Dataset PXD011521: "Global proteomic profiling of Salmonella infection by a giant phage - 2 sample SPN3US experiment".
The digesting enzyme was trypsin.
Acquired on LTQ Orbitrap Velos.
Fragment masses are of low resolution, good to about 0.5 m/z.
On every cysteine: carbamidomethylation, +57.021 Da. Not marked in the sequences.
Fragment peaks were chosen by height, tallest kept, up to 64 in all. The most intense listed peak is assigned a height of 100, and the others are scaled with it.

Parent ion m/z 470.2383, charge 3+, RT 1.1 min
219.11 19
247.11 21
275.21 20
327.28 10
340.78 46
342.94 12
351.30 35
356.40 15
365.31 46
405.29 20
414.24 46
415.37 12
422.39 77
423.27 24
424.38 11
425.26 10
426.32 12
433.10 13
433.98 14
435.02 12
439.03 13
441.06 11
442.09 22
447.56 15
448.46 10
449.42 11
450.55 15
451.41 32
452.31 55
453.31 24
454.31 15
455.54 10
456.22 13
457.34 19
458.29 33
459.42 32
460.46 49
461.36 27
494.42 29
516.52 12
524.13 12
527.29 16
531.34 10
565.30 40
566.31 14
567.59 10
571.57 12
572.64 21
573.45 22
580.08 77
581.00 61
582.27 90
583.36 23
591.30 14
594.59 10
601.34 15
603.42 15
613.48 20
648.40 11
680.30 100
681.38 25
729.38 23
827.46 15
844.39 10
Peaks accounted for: {"275.21": "y3", "340.78": "y6²⁺", "365.31": "b6²⁺", "414.24": "y7²⁺", "422.39": "y4 or b7²⁺", "494.42": "b8²⁺", "565.30": "y5", "566.31": "y5 isotope", "582.27": "b5", "583.36": "b5 isotope", "603.42": "b10²⁺", "680.30": "y6", "681.38": "y6 isotope", "729.38": "b6", "827.46": "y7", "844.39": "b7"}
Candidate: KPQDLFDE[+14.0157]FAGK
Conf.: strong, 90%
Could also be: nothing close
Modifications: methylation on E8; Calculated monoisotopic mass: 1407.7034 Da; Precursor error: -7.3 ppm; Intensity explained: 39%; Cleavages seen: 6 of 11